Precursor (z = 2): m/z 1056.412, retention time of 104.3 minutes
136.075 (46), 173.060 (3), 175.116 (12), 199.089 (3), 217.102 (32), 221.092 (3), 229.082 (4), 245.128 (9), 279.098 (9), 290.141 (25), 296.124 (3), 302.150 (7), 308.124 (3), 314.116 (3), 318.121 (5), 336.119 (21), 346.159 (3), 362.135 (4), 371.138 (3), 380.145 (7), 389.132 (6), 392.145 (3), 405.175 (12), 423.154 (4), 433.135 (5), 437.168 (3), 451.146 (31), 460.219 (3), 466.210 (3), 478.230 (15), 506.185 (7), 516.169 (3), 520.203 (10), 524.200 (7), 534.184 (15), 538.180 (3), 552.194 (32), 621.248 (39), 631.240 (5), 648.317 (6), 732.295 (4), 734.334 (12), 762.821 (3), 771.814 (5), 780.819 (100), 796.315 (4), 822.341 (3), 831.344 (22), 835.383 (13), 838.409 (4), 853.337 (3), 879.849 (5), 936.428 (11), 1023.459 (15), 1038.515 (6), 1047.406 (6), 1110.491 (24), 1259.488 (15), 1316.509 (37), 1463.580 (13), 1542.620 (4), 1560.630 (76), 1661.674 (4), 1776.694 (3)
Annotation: 405.175 y3 | 520.203 y4 | 621.248 y5 | 734.334 y6 | 835.383 y7 | 936.428 y8 | 1023.459 y9 | 1110.491 y10 | 1259.488 y11 | 1316.509 y12 | 1463.580 y13 | 732.295 y13(2+) | 1560.630 y14 | 780.819 y14(2+) | 1661.674 y15 | 831.344 y15(2+) | 1776.694 y16 | 336.119 b3 | 451.146 b4 | 552.194 b5 | 796.315 b7 | 853.337 b8 | 1542.620 y14-H2O | 771.814 y14-H2O(2+) | 822.341 y15-H2O(2+) | 879.849 y16-H2O(2+) | 433.135 b4-H2O | 534.184 b5-H2O | 631.240 b6-H2O | 308.124 a3 | 423.154 a4 | 524.200 a5 | 1047.406 prec-H2O(2+) | 221.092 int GY | 245.128 int PF | 279.098 int YD | 302.150 int PFG | 362.135 int YDT-H2O | 380.145 int YDT | 437.168 int GYDT | 538.180 int PFGC[+45.9877]S | 136.075 imm. Y
Possible sequences:
1) DGYDTPFGC[+45.9877]SSTTITDDDR (confidence 0.99)
Mods: methylthio (MMTS) blocking on C9 | Formula: C85H126N22O37S2 | Matched intensity: 81% | Protein: Venom allergen/ancylostoma secreted protein-like 12 (G4XWY0) | Measured neutral mass: 2110.809 Da

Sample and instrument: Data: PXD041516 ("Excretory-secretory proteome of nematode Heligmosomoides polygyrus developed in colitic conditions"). Taxonomy: Heligmosomoides polygyrus bakeri. Sample details: material: excretory-secretory products; time: L4 stage (6 days post infection). Proteins were digested with trypsin. Mass spectrometer used: LTQ Orbitrap Elite.